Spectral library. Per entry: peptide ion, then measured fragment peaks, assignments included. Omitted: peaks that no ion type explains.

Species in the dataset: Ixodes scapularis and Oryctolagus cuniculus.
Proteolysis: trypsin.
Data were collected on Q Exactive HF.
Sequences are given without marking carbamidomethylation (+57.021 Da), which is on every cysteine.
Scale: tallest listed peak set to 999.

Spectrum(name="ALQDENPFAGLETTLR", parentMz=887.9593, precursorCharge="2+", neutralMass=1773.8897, peaks=[(157.135, 139, "a2"), (175.120, 124, "y1"), (185.130, 88, "b2"), (242.152, 61, "int LQ"), (244.094, 201, "int QD"), (276.137, 58, "int FAG"), (313.190, 56, "b3"), (357.178, 51, "int LQD"), (389.254, 48, "y3"), (428.217, 71, "b4"), (490.301, 172, "y4"), (529.265, 47, "a5"), (557.258, 55, "b5"), (619.345, 161, "y5"), (671.306, 69, "b6"), (732.428, 58, "y6"), (789.454, 466, "y7"), (860.490, 269, "y8"), (1007.559, 119, "y9"), (1104.616, 999, "y10"), (1218.652, 278, "y11"), (1347.694, 72, "y12"), (1462.725, 111, "y13")])
Match confidence: confident, 99%

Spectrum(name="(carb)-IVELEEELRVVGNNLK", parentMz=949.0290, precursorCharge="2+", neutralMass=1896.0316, peaks=[(147.114, 160, "y1"), (157.098, 123, "b1"), (256.167, 258, "b2"), (260.197, 59, "y2"), (385.212, 417, "b3"), (545.308, 270, "y5"), (644.376, 135, "y6"), (899.547, 154, "y8"), (940.513, 999, "prec-NH3++"), (1154.603, 98, "b9"), (1253.687, 113, "b10"), (1352.754, 152, "b11"), (1399.764, 158, "y12"), (1637.871, 104, "b14")])
Match confidence: probable, 90%

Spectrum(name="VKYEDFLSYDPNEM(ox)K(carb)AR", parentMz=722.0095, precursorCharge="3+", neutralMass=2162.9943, peaks=[(175.120, 592, "y1"), (211.145, 220, "b2-NH3"), (246.158, 326, "y2"), (366.132, 310, "int SYD"), (392.148, 300, "int EDF"), (420.725, 222, "y7-CH4SO++"), (444.207, 605, "y7-NH3++"), (452.722, 979, "y7++"), (500.295, 263, "y4-CH4SO"), (564.299, 313, "y4"), (635.306, 228, "b5"), (676.314, 227, "y5-NH3"), (693.339, 275, "y5"), (743.388, 330, "y6-CH4SO"), (764.374, 240, "b6-H2O"), (782.380, 308, "b6"), (807.390, 236, "y6"), (840.440, 668, "y7-CH4SO"), (887.406, 513, "y14++"), (895.463, 480, "b7"), (904.438, 999, "y7"), (982.494, 295, "b8"), (1260.595, 363, "b10")])
Match confidence: probable, 90%

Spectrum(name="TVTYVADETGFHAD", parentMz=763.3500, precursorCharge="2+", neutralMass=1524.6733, peaks=[(110.072, 115, "imm H"), (120.082, 60, "imm F"), (136.077, 201, "imm Y"), (173.130, 999, "a2"), (201.125, 523, "b2"), (209.105, 91, "int HA"), (237.125, 449, "int TY-CO"), (247.109, 44, "int TY-H2O"), (265.120, 361, "int TY"), (284.162, 364, "b3-H2O"), (302.173, 216, "b3"), (342.142, 217, "y3"), (346.178, 80, "int VTY-H2O"), (364.189, 86, "int VTY"), (447.227, 250, "b4-H2O"), (465.237, 68, "b4"), (647.282, 115, "y6"), (758.316, 131, "y7-H2O"), (776.324, 75, "y7"), (891.354, 160, "y8"), (962.391, 350, "y9"), (1061.461, 196, "y10"), (1224.531, 55, "y11"), (1325.574, 74, "y12")])
Match confidence: confident, 99%